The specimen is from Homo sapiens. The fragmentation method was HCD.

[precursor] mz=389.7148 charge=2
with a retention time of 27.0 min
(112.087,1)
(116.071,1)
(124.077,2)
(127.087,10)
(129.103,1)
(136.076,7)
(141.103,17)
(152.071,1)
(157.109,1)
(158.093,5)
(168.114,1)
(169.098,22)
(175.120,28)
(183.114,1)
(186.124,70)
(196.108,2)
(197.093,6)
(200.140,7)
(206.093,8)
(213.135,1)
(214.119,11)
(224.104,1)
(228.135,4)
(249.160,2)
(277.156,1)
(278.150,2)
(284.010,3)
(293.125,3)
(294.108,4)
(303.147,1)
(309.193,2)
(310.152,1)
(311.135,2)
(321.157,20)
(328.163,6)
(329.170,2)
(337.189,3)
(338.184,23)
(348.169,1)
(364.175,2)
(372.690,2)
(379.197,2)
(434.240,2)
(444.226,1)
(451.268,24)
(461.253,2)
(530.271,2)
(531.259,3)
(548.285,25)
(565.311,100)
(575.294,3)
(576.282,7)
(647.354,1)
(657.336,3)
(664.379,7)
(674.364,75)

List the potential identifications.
{"NVNIYR": 0.99}

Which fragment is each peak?
Imm-R-17: 112.087
Imm-Y: 136.076
y1-18: 157.109
y1-17: 158.093
y1: 175.120
a2: 186.124
b2-18: 196.108
b2-17: 197.093
int NI-28: 200.140
b2: 214.119
int NI: 228.135
int IY-28: 249.160
int IY: 277.156
b3-18: 310.152
b3-17: 311.135
y2-17: 321.157
b3: 328.163
y2: 338.184
y3-17: 434.240
y3: 451.268
y4-17: 548.285
y4: 565.311
y5-17: 647.354
y5: 664.379